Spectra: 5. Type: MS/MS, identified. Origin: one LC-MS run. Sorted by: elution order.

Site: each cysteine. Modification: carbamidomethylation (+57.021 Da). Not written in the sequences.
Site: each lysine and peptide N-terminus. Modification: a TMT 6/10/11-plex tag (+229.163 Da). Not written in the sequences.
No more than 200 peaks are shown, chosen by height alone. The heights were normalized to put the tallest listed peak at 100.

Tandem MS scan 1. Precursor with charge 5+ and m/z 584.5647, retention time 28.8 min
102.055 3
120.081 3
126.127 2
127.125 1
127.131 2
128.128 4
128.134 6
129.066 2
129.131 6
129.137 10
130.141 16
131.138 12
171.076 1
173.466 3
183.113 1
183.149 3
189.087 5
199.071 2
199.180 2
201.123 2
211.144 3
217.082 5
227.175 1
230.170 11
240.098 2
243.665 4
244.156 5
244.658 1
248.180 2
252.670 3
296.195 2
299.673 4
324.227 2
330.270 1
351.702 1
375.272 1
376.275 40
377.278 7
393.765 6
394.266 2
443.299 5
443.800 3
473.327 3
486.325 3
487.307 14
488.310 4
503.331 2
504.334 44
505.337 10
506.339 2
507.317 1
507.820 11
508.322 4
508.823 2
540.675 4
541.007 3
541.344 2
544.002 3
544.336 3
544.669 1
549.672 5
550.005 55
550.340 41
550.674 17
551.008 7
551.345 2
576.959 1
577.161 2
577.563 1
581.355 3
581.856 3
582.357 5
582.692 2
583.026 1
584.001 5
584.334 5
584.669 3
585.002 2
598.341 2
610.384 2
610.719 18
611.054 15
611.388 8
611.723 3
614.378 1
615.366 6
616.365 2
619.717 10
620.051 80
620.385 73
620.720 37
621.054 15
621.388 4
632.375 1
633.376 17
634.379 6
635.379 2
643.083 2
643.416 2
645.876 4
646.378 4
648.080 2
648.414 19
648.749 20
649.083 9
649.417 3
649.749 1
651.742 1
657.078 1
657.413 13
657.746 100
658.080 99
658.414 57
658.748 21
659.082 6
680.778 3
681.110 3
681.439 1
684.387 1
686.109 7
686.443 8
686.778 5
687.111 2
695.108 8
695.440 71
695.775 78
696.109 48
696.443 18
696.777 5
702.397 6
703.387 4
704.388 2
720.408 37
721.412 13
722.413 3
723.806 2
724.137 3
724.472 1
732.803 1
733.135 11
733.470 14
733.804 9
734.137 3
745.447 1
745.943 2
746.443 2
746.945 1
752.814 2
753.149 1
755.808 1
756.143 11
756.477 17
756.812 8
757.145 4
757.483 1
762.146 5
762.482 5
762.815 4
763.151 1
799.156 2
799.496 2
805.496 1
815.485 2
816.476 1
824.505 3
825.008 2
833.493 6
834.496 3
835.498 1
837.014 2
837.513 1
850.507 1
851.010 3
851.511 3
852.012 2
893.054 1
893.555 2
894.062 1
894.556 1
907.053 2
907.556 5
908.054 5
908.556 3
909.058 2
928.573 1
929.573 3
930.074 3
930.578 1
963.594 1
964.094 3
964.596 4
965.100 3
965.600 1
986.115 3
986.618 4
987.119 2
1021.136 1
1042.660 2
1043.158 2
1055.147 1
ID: AQKVEFEKPLILLSEQK selected as M+2
Confidence: confident, 99%
Chemical formula: C124[13C]16H234N26[15N]4O35
Protein match: Mitochondrial heat shock protein 60-like protein (CTHT_0006080, G0RYB3)
Position in protein: 236-252
What each peak is: y1 376.28 | y2 504.33 | y2(2+) 252.67 | y3 633.38 | y4 720.41 | y5 833.49 | b3(2+) 393.77 | b4(2+) 443.30 | b5(2+) 507.82 | b6(2+) 581.36 | b7(2+) 645.88 | b8(2+) 824.51 | b8(3+) 550.01 | b9(3+) 582.36 | b10(2+) 929.57 | b10(3+) 620.05 | b11(2+) 986.12 | b11(3+) 657.75 | b12(2+) 1042.66 | b12(3+) 695.44 | b13(3+) 733.14 | b14(3+) 762.15 | y2-H2O 486.33 | y2-NH3 487.31 | y2-NH3(2+) 244.16 | y3-H2O 615.37 | y4-H2O 702.40 | y4-NH3 703.39 | y4-H2O(2+) 351.70 | y5-H2O 815.49 | y6-H2O 928.57 | int. LS-H2O 183.11 | int. PL-CO 183.15 | int. SE-CO 189.09 | int. SE-H2O 199.07 | int. LI-CO 199.18 | int. LS 201.12 | int. PL 211.14 | int. SE 217.08 | int. LI 227.18 | int. PLI 324.23 | int. FEK-H2O 616.37 | int. FEK 634.38 | Imm-E 102.06 | Imm-F 120.08 | whole tag 230.17 | reporter ion 126.13 | reporter ion 127.13 | reporter ion 127.13 | reporter ion 128.13 | reporter ion 128.13 | reporter ion 129.13 | reporter ion 129.14 | reporter ion 130.14 | reporter ion 131.14 | y2-NH3(2+) iso1 244.66 | y1 iso1 377.28 | b3(2+) iso1 394.27 | b4(2+) iso1 443.80 | y2-NH3 iso1 488.31 | y2 iso1 505.34 | y2 iso2 506.34 | b5(2+) iso1 508.32 | b5(2+) iso2 508.82 | b8(3+) iso1 550.34 | b8(3+) iso2 550.67 | b8(3+) iso3 551.01 | b6(2+) iso1 581.86 | b9(3+) iso1 582.69 | b9(3+) iso2 583.03 | b10(3+) iso1 620.39 | b10(3+) iso2 620.72 | b10(3+) iso3 621.05 | int. FEK iso1 635.38 | b7(2+) iso1 646.38 | b11(3+) iso1 658.08 | b11(3+) iso2 658.41 | b11(3+) iso3 658.75 | b12(3+) iso1 695.78 | b12(3+) iso2 696.11 | b12(3+) iso3 696.44 | y4-NH3 iso1 704.39 | y4 iso1 721.41 | y4 iso2 722.41 | b13(3+) iso1 733.47 | b13(3+) iso2 733.80 | b13(3+) iso3 734.14 | b14(3+) iso1 762.48 | b14(3+) iso2 762.82 | b14(3+) iso3 763.15 | b8(2+) iso1 825.01 | y5 iso1 834.50 | y5 iso2 835.50 | b10(2+) iso1 930.07 | b10(2+) iso2 930.58 | b11(2+) iso1 986.62 | b11(2+) iso2 987.12 | b12(2+) iso1 1043.16

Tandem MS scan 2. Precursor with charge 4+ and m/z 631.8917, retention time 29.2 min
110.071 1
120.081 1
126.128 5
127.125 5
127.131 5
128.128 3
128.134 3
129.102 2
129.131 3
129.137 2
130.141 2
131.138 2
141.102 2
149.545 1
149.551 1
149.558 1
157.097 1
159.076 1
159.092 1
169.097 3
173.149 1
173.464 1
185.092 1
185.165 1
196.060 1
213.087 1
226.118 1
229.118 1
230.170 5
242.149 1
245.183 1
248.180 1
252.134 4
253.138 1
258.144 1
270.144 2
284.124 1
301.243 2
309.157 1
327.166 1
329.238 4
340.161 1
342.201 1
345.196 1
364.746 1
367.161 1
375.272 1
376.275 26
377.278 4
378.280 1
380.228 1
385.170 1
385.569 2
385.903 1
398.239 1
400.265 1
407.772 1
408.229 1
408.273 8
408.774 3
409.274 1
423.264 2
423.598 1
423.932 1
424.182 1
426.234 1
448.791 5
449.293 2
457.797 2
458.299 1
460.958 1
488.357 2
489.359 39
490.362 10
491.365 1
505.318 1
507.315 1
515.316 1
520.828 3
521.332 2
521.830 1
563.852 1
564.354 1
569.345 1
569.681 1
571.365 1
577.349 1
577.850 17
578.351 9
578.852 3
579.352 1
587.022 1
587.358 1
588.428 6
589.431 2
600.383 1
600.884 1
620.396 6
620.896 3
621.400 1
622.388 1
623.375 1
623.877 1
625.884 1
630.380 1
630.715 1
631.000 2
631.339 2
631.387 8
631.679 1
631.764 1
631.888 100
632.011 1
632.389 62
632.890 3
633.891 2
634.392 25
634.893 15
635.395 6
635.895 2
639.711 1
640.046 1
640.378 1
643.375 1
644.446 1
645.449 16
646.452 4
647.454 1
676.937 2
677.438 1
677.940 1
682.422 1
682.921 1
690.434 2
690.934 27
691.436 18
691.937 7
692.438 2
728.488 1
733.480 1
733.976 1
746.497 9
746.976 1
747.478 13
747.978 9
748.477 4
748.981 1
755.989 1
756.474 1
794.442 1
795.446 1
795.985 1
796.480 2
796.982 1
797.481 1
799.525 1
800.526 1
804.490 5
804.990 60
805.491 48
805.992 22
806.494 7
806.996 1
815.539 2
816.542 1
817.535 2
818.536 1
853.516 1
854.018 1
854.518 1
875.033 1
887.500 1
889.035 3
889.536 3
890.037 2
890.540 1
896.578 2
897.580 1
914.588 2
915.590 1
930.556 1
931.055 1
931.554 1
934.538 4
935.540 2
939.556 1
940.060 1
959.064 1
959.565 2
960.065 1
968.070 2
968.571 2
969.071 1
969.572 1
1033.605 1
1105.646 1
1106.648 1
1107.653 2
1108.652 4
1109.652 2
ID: DIKPQNLLLDPATGVLK selected as M+2
Confidence: confident, 99%
Chemical formula: C107[13C]12H203N24[15N]3O31
Protein match: Glycogen synthase kinase 3-like protein (CTHT_0061960, G0SE04)
Position in protein: 160-176
What each peak is: y1 376.28 | y2 489.36 | y2(2+) 245.18 | y3 588.43 | y4 645.45 | y5 746.50 | y6 817.54 | y7 914.59 | y7(2+) 457.80 | b1 345.20 | b3 815.54 | b3(2+) 408.27 | b5(2+) 520.83 | b6(2+) 577.85 | b7(2+) 634.39 | b8(2+) 690.93 | b9(2+) 747.48 | b10(2+) 804.99 | b11(2+) 853.52 | b12(2+) 889.04 | b13(2+) 939.56 | b14(2+) 968.07 | y5-H2O 728.49 | y5-H2O(2+) 364.75 | y6-H2O 799.53 | y6-H2O(2+) 400.27 | y7-H2O 896.58 | y7-H2O(2+) 448.79 | b7-NH3(2+) 625.88 | b8-NH3(2+) 682.42 | b10-H2O(2+) 795.99 | b10-NH3(2+) 796.48 | b13-H2O(2+) 930.56 | b14-H2O(2+) 959.06 | int. GV-CO 129.10 | int. PA-CO 141.10 | int. GV 157.10 | int. TG 159.08 | int. PA 169.10 | int. DP-CO 185.09 | int. DP 213.09 | int. PQ 226.12 | int. LD 229.12 | int. PAT-H2O 252.13 | int. TGV 258.14 | int. PAT 270.14 | int. DPA 284.12 | int. PATG 327.17 | int. PQN 340.16 | int. LLD 342.20 | int. DPAT 385.17 | int. PATGV 426.23 | whole tag 230.17 | reporter ion 126.13 | reporter ion 127.13 | reporter ion 127.13 | reporter ion 128.13 | reporter ion 128.13 | reporter ion 129.13 | reporter ion 129.14 | reporter ion 130.14 | reporter ion 131.14 | int. PAT-H2O iso1 253.14 | y1 iso1 377.28 | y1 iso2 378.28 | b3(2+) iso1 408.77 | b3(2+) iso2 409.27 | y7-H2O(2+) iso1 449.29 | y7(2+) iso1 458.30 | y2 iso1 490.36 | y2 iso2 491.37 | b5(2+) iso1 521.33 | b5(2+) iso2 521.83 | b6(2+) iso1 578.35 | b6(2+) iso2 578.85 | b6(2+) iso3 579.35 | y3 iso1 589.43 | b7(2+) iso1 634.89 | b7(2+) iso2 635.40 | b7(2+) iso3 635.90 | y4 iso1 646.45 | y4 iso2 647.45 | b8-NH3(2+) iso1 682.92 | b8(2+) iso1 691.44 | b8(2+) iso2 691.94 | b8(2+) iso3 692.44 | b9(2+) iso1 747.98 | b9(2+) iso2 748.48 | b9(2+) iso3 748.98 | b10-NH3(2+) iso1 796.98 | b10-NH3(2+) iso2 797.48 | y6-H2O iso1 800.53 | b10(2+) iso1 805.49 | b10(2+) iso2 805.99 | b10(2+) iso3 806.49 | b3 iso1 816.54 | y6 iso1 818.54 | b11(2+) iso1 854.02 | b11(2+) iso2 854.52 | b12(2+) iso1 889.54 | b12(2+) iso2 890.04 | b12(2+) iso3 890.54 | y7-H2O iso1 897.58 | y7 iso1 915.59 | b13-H2O(2+) iso1 931.06 | b13-H2O(2+) iso2 931.55 | b13(2+) iso1 940.06 | b14-H2O(2+) iso1 959.57 | b14-H2O(2+) iso2 960.07 | b14(2+) iso1 968.57 | b14(2+) iso2 969.07 | b14(2+) iso3 969.57

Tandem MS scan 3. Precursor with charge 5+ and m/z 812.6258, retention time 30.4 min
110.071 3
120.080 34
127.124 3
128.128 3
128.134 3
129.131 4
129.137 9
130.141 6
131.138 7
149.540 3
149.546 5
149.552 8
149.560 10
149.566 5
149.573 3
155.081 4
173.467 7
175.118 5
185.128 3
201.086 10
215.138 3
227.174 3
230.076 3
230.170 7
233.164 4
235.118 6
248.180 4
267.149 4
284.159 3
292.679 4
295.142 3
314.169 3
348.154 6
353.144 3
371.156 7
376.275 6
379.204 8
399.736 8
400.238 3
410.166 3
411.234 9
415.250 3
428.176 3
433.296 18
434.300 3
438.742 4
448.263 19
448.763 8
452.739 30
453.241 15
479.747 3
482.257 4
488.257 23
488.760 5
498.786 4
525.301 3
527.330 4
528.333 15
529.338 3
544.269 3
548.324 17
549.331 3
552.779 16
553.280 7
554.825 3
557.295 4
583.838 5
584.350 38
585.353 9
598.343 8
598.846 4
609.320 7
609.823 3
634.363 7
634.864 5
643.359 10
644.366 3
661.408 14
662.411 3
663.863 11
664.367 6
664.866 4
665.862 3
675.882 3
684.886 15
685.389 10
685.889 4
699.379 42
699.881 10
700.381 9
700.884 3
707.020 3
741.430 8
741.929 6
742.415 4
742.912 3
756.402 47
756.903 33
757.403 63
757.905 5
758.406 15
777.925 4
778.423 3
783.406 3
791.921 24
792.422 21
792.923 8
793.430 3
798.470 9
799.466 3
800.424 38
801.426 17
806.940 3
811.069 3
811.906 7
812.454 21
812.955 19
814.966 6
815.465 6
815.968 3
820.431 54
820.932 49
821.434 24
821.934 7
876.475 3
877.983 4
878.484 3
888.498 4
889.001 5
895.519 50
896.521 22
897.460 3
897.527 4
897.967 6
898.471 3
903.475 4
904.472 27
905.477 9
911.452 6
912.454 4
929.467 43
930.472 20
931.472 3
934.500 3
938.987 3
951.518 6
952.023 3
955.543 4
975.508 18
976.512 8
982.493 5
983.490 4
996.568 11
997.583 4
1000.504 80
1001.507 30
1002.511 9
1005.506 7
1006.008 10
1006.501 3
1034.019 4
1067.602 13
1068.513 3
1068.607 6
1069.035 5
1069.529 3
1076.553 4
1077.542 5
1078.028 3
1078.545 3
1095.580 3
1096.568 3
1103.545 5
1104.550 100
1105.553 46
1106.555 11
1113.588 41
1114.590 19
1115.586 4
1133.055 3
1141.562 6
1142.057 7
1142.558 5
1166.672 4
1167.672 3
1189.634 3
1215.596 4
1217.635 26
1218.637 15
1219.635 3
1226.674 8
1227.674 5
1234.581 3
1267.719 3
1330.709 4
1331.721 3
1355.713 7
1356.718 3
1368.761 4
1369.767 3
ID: HDRPFLLSMANAGPGTN(+0.98)GSQFFITTVATPHLDGK selected as M+2
Confidence: fairly confident, 90%
Chemical formula: C176[13C]8H284N46[15N]2O53S
Protein match: peptidylprolyl isomerase (CTHT_0046150, G0S9J9)
Position in protein: 113-146
What each peak is: y1 376.28 | y2 433.30 | y3 548.32 | y4 661.41 | y5 798.47 | y5(2+) 399.74 | y6 895.52 | y6(2+) 448.26 | y7 996.57 | y7(2+) 498.79 | y8 1067.60 | y9 1166.67 | y9(2+) 583.84 | y10 1267.72 | y10(2+) 634.36 | y11 1368.76 | y11(2+) 684.89 | y12(2+) 741.43 | y13(2+) 814.97 | y14(2+) 888.50 | b2 482.26 | b7(2+) 554.83 | b8(2+) 598.34 | b9(2+) 663.86 | b10(2+) 699.38 | b11(2+) 756.40 | b12(2+) 791.92 | b13(2+) 820.43 | b15(2+) 897.46 | b17(2+) 1005.51 | b18(2+) 1034.02 | b19(2+) 1077.54 | b20(2+) 1141.56 | y8-H2O(2+) 525.30 | y11-H2O(2+) 675.88 | b12-NH3(2+) 783.41 | b16-H2O(2+) 938.99 | b20-NH3(2+) 1133.06 | int. PGTN(+0.98) 371.16 | int. PGTN(+0.98)G 428.18 | Imm-H 110.07 | Imm-F 120.08 | whole tag 230.17 | reporter ion 127.12 | reporter ion 128.13 | reporter ion 128.13 | reporter ion 129.13 | reporter ion 129.14 | reporter ion 130.14 | reporter ion 131.14 | y5(2+) iso1 400.24 | y2 iso1 434.30 | y6(2+) iso1 448.76 | y3 iso1 549.33 | b8(2+) iso1 598.85 | y10(2+) iso1 634.86 | y4 iso1 662.41 | b9(2+) iso1 664.37 | b9(2+) iso2 664.87 | y11(2+) iso1 685.39 | y11(2+) iso2 685.89 | b10(2+) iso1 699.88 | b10(2+) iso2 700.38 | b10(2+) iso3 700.88 | y12(2+) iso1 741.93 | b11(2+) iso1 756.90 | b11(2+) iso2 757.40 | b11(2+) iso3 757.91 | b12(2+) iso1 792.42 | b12(2+) iso2 792.92 | b12(2+) iso3 793.43 | y5 iso1 799.47 | y13(2+) iso1 815.47 | y13(2+) iso2 815.97 | b13(2+) iso1 820.93 | b13(2+) iso2 821.43 | b13(2+) iso3 821.93 | y14(2+) iso1 889.00 | y6 iso1 896.52 | y6 iso2 897.53 | b15(2+) iso1 897.97 | b15(2+) iso2 898.47 | b17(2+) iso1 1006.01 | b17(2+) iso2 1006.50 | y8 iso1 1068.61 | b20(2+) iso1 1142.06 | b20(2+) iso2 1142.56 | y9 iso1 1167.67 | y11 iso1 1369.77

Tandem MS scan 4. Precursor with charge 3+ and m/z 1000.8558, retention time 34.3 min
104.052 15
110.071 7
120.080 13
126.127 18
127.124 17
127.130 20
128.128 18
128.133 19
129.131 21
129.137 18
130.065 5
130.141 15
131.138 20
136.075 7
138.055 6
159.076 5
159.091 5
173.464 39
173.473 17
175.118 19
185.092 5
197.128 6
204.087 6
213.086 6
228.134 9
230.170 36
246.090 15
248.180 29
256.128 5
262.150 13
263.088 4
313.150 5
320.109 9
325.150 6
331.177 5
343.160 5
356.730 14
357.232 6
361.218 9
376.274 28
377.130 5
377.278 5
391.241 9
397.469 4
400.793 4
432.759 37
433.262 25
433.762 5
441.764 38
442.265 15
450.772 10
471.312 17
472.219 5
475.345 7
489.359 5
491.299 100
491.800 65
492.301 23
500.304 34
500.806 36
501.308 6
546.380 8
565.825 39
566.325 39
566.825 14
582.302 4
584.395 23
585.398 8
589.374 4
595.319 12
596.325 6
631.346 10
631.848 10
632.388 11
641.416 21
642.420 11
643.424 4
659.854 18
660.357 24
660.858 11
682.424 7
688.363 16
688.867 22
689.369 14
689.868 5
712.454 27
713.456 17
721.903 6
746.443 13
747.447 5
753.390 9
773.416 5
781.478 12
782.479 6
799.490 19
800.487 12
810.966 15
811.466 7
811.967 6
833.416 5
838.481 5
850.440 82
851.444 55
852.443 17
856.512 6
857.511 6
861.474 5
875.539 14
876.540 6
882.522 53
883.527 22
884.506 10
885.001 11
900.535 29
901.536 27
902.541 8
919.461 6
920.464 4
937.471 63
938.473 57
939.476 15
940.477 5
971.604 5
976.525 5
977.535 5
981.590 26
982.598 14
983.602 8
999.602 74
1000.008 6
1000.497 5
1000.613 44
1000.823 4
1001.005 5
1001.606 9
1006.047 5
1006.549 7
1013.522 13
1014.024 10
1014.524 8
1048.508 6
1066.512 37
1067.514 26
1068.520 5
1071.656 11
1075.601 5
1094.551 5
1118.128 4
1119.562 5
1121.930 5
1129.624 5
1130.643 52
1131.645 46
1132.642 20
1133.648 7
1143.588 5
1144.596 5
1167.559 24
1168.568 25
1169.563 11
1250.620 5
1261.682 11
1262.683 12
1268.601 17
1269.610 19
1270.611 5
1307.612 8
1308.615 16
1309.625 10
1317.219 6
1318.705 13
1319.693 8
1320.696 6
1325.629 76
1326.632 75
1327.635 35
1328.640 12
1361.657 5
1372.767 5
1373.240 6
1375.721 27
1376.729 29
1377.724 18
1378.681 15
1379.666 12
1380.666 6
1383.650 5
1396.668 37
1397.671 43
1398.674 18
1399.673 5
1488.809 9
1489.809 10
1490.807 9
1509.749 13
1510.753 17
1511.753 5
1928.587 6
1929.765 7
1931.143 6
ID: GLALGASTVMMGGLLAGTTESPGTSFVSR selected as M+3
Confidence: confident, 99%
Chemical formula: C126[13C]4H218N33[15N]O42S2
Protein match: Inosine-5'-monophosphate dehydrogenase (CTHT_0060430, G0SF13)
Position in protein: 392-420
What each peak is: y1 175.12 | y2 262.15 | y3 361.22 | y5 595.32 | y7 753.39 | y8 850.44 | y9 937.47 | y10 1066.51 | y11 1167.56 | y12 1268.60 | y13 1325.63 | y14 1396.67 | y15 1509.75 | b3 471.31 | b4 584.40 | b5 641.42 | b6 712.45 | b7 799.49 | b8 900.54 | b10 1130.64 | b11 1261.68 | b12 1318.71 | b13 1375.72 | b14 1488.81 | y8-NH3 833.42 | y9-H2O 919.46 | y10-H2O 1048.51 | y13-H2O 1307.61 | y13-NH3 1308.62 | b7-H2O 781.48 | b8-H2O 882.52 | b9-H2O 981.59 | int. AS 159.08 | int. SP 185.09 | int. GGL 228.13 | int. MGG 246.09 | int. PGT 256.13 | int. MM 263.09 | int. MMG 320.11 | int. SPGT 343.16 | int. MMGG 377.13 | Imm-M 104.05 | Imm-F 120.08 | whole tag 230.17 | reporter ion 126.13 | reporter ion 127.12 | reporter ion 127.13 | reporter ion 128.13 | reporter ion 128.13 | reporter ion 129.13 | reporter ion 129.14 | reporter ion 130.14 | reporter ion 131.14 | b4 iso1 585.40 | y5 iso1 596.33 | b5 iso1 642.42 | b5 iso2 643.42 | b6 iso1 713.46 | b7-H2O iso1 782.48 | b7 iso1 800.49 | y8 iso1 851.44 | y8 iso2 852.44 | b8-H2O iso1 883.53 | b8 iso1 901.54 | b8 iso2 902.54 | y9-H2O iso1 920.46 | y9 iso1 938.47 | y9 iso2 939.48 | y9 iso3 940.48 | b9-H2O iso1 982.60 | b9-H2O iso2 983.60 | y10 iso1 1067.51 | y10 iso2 1068.52 | b10 iso1 1131.65 | b10 iso2 1132.64 | b10 iso3 1133.65 | y11 iso1 1168.57 | y11 iso2 1169.56 | b11 iso1 1262.68 | y12 iso1 1269.61 | y12 iso2 1270.61 | y13-NH3 iso1 1309.63 | y13 iso1 1326.63 | y13 iso2 1327.64 | y13 iso3 1328.64 | b13 iso1 1376.73 | b13 iso2 1377.72 | y14 iso1 1397.67 | y14 iso2 1398.67 | y14 iso3 1399.67 | b14 iso1 1489.81 | b14 iso2 1490.81 | y15 iso1 1510.75 | y15 iso2 1511.75

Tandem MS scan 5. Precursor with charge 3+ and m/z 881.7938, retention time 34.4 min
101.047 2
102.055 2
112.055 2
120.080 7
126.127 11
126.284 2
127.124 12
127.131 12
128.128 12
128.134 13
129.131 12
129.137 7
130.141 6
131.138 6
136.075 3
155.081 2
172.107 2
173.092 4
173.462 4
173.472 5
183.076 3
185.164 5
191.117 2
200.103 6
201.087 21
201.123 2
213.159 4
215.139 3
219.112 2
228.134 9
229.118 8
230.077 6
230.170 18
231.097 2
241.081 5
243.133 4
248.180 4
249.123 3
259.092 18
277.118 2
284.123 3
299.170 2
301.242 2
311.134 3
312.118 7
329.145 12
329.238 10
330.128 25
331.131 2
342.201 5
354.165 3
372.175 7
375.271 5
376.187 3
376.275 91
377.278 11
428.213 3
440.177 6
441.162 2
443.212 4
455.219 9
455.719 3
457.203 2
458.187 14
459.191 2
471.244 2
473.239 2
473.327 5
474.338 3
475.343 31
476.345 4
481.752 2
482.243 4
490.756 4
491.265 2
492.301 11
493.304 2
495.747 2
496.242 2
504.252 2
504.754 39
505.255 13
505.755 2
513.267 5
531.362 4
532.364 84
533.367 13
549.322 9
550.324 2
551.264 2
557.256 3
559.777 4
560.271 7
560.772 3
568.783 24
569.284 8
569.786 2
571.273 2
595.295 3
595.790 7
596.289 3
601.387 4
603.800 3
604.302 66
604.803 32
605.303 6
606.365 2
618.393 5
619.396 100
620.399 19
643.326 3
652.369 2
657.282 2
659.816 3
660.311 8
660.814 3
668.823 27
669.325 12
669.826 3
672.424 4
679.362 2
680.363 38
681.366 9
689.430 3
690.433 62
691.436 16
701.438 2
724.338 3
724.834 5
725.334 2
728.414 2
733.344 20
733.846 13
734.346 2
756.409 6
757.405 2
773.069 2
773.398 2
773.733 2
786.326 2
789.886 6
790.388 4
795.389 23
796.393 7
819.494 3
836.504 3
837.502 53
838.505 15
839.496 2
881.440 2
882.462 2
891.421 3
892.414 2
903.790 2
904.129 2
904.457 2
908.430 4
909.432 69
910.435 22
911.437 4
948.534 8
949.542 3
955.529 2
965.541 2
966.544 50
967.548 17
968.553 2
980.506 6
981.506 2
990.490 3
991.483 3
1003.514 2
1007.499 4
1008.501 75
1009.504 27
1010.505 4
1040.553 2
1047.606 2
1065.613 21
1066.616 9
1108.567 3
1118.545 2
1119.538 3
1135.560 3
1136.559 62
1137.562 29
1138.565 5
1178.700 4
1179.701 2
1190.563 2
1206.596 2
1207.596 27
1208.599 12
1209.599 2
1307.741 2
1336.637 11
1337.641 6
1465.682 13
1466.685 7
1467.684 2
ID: VYGMN(+0.98)NVQAEELVEFASGVK
Confidence: confident, 98%
Chemical formula: C112[13C]8H189N25[15N]2O37S
Error: -2.7 ppm
Protein match: ATP synthase subunit alpha (CTHT_0073120, G0SHR7)
Position in protein: 82-101
What each peak is: y1 376.28 | y2 475.34 | y3 532.36 | y4 619.40 | y5 690.43 | y6 837.50 | y7 966.54 | y8 1065.61 | y9 1178.70 | y10 1307.74 | b1 329.24 | b2 492.30 | b3 549.32 | b4 680.36 | b5 795.39 | b6 909.43 | b7 1008.50 | b8 1136.56 | b9 1207.60 | b10 1336.64 | b11 1465.68 | y4-H2O 601.39 | y5-H2O 672.42 | y6-H2O 819.49 | y7-H2O 948.53 | y8-H2O 1047.61 | b6-H2O 891.42 | b7-H2O 990.49 | b8-H2O 1118.55 | b8-NH3 1119.54 | b9-NH3 1190.56 | a1 301.24 | a4 652.37 | a6 881.44 | a7 980.51 | a8 1108.57 | int. QA-CO 172.11 | int. AE-CO 173.09 | int. AE-H2O 183.08 | int. LV-CO 185.16 | int. FA-CO 191.12 | int. QA 200.10 | int. AE 201.09 | int. VE-CO 201.12 | int. LV 213.16 | int. EL-CO 215.14 | int. FA 219.11 | int. VQ 228.13 | int. VE 229.12 | int. N(+0.98)N 230.08 | int. EE-CO 231.10 | int. EE-H2O 241.08 | int. EL 243.13 | int. EF-CO 249.12 | int. EE 259.09 | int. EF 277.12 | int. VQA 299.17 | int. AEE-H2O 312.12 | int. N(+0.98)NV 329.15 | int. AEE 330.13 | int. ELV 342.20 | int. EEL-H2O 354.17 | int. EEL 372.18 | int. VEF 376.19 | int. VQAE 428.21 | int. AEEL 443.21 | int. N(+0.98)NVQ 457.20 | int. QAEE 458.19 | int. EELV 471.24 | Imm-E 102.06 | Imm-F 120.08 | Imm-Y 136.08 | whole tag 230.17 | reporter ion 126.13 | reporter ion 127.12 | reporter ion 127.13 | reporter ion 128.13 | reporter ion 128.13 | reporter ion 129.13 | reporter ion 129.14 | reporter ion 130.14 | reporter ion 131.14 | int. AEE iso1 331.13 | y1 iso1 377.28 | int. QAEE iso1 459.19 | y2 iso1 476.35 | b2 iso1 493.30 | y3 iso1 533.37 | b3 iso1 550.32 | y4 iso1 620.40 | b4 iso1 681.37 | y5 iso1 691.44 | b5 iso1 796.39 | y6 iso1 838.51 | b6 iso1 910.44 | b6 iso2 911.44 | y7-H2O iso1 949.54 | y7 iso1 967.55 | y7 iso2 968.55 | a7 iso1 981.51 | b7 iso1 1009.50 | b7 iso2 1010.51 | y8 iso1 1066.62 | b8 iso1 1137.56 | b8 iso2 1138.57 | y9 iso1 1179.70 | b9 iso1 1208.60 | b9 iso2 1209.60 | b10 iso1 1337.64 | b11 iso1 1466.69 | b11 iso2 1467.68

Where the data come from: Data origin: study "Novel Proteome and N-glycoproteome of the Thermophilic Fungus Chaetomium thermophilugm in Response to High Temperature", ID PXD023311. Derived from Thermochaetoides thermophila. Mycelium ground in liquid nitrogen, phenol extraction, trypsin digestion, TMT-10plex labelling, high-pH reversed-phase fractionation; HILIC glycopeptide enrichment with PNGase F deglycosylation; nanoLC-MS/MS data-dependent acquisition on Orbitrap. Recorded for this sample: strain: CGMCC 3.17990; material: mycelium; medium: CCM medium; time: 3 days growth; temperature: 30, 50 and 55 °C mixed in one TMT set; fraction: 16. The peptides come from proteins digested with trypsin. The peptide ions were fragmented by HCD; the mass spectrometer was Q Exactive Plus.